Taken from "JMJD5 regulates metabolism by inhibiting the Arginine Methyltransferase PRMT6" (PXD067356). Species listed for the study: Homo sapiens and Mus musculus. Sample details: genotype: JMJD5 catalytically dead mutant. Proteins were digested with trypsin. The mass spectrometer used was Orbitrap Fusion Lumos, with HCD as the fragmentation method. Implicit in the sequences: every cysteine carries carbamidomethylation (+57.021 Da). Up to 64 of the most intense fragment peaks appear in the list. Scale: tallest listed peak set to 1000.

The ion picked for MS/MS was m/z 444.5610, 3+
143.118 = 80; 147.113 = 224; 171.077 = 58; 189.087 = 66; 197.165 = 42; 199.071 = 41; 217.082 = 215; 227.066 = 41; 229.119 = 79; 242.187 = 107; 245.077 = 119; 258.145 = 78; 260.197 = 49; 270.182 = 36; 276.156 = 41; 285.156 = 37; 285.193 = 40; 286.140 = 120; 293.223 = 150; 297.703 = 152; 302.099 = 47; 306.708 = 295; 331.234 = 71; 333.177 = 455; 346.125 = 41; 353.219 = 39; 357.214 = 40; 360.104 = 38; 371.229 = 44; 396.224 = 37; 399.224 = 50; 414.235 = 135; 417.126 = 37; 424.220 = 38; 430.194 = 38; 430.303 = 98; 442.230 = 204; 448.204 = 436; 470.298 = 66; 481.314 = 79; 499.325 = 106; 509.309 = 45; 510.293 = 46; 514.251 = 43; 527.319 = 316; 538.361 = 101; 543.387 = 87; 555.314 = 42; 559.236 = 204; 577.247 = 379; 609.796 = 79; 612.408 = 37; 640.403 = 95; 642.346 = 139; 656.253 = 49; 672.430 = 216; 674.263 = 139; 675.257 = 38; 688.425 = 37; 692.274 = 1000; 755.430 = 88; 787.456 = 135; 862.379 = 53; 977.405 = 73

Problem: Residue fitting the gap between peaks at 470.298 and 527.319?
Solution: Gap 57.021: glycine (G), residue mass 57.021.

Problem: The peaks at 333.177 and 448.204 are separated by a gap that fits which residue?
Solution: Peak-to-peak difference 115.027; matches aspartate (D), residue mass 115.027.

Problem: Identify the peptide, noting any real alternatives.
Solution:
1) LKLDGLDEDGEK (confidence 0.99)

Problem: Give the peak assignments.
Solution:
y1: 147.113
DE-CO internal: 217.082
DE-H2O internal: 227.066
LD internal: 229.119
b2: 242.187
DE internal: 245.077
y2-H2O: 258.145
y2: 276.156
LDG internal: 286.140
EDG internal: 302.099
y3: 333.177
KLD internal: 357.214
DED internal: 360.104
LDGL internal: 399.224
KLDG internal: 414.235
DEDG internal: 417.126
y4-H2O: 430.194
y4: 448.204
b4: 470.298
a5: 499.325
b5-H2O: 509.309
b5-NH3: 510.293
b5: 527.319
y5-H2O: 559.236
y5: 577.247
y11++: 609.796
a6: 612.408
b6: 640.403
y6-H2O: 674.263
y6: 692.274
b7: 755.430
y8: 862.379
y9: 977.405

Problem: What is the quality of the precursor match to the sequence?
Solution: m/z calculated: 444.5612. Resulting error: -0.3 ppm.

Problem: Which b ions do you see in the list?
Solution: b2, b4, b5, b6 and b7.